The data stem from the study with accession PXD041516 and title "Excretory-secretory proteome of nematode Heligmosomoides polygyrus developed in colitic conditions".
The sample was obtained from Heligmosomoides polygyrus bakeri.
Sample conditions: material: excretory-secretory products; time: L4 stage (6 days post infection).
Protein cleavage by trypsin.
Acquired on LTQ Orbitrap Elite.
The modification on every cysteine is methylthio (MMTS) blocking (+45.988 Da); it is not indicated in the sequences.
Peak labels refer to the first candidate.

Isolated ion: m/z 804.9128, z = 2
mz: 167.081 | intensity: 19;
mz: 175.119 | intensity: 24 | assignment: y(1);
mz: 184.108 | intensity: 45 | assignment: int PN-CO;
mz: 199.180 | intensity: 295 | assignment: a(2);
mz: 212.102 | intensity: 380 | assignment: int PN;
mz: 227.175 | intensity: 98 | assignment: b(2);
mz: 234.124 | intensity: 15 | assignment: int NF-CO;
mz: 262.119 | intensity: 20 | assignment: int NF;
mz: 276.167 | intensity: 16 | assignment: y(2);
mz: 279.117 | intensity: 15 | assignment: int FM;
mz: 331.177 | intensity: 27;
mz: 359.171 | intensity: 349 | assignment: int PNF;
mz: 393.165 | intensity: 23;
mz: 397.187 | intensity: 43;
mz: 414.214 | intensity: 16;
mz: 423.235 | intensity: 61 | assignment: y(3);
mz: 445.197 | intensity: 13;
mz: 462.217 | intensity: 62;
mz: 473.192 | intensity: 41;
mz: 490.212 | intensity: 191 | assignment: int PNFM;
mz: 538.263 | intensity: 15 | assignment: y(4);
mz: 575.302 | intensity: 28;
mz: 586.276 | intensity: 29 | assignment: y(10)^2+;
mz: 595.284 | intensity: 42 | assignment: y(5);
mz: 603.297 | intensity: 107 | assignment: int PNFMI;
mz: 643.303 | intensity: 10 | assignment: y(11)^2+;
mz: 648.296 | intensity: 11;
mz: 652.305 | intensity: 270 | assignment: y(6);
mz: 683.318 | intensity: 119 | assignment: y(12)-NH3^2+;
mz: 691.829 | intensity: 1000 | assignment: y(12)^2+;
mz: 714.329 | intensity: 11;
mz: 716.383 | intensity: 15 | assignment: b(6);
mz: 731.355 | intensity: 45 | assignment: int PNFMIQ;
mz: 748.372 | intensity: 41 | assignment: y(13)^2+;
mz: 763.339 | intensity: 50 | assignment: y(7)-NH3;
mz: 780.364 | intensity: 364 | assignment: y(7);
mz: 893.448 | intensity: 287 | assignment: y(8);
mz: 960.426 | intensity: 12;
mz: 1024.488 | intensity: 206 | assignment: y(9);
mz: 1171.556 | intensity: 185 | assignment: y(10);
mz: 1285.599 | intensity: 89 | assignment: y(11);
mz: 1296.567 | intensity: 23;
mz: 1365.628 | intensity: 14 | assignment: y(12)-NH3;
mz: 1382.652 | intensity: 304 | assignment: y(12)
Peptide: IIPNFMIQGGDFTR
Confidence in the match: 99%
Modifications: none | Error: -1.2 ppm | Matched intensity: 93% | Bond coverage: 13 of 13 | Order taken from the database: none